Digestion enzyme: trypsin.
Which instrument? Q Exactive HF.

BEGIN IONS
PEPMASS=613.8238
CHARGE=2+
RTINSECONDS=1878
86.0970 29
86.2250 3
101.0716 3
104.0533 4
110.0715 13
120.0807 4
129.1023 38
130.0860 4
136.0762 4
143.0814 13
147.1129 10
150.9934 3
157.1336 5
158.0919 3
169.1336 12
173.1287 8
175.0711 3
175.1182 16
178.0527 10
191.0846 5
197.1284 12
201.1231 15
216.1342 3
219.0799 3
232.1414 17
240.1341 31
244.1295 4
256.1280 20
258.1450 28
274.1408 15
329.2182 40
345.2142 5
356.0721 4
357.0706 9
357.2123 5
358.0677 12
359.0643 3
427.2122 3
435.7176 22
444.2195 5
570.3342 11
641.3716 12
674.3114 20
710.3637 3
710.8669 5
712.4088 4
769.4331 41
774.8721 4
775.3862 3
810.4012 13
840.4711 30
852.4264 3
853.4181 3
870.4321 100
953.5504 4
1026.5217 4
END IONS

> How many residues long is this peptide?
12 residues in total.

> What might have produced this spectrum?
1) ISGVPVTEPDGR (0.99)

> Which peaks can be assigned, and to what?
immonium L/I (86.0970), y1-NH3 (158.0919), int. VP-CO (169.1336), a2 (173.1287), y1 (175.1182), int. VP (197.1284), b2 (201.1231), y2 (232.1414), b3-H2O (240.1341), int. SGV (244.1295), b3 (258.1450), a4 (329.2182), b4 (357.2123), y8²⁺ (435.7176), y4 (444.2195), y6 (674.3114), y8-H2O (852.4264), y8 (870.4321), y10 (1026.5217)

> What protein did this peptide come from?
Inosine-5'-monophosphate dehydrogenase (guaB, Q0RRL5), residues 128 to 139.

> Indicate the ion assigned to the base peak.
The peak at m/z 870.4321 is the ion y8, which here means the last 8 residues (PVTEPDGR), charge 1+.

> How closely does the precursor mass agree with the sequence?
m/z (calc) = 613.8224; error = +2.3 ppm.

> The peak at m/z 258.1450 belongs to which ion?
Peak m/z 258.1450 -> b3: the first 3 residues (ISG), charge 1+.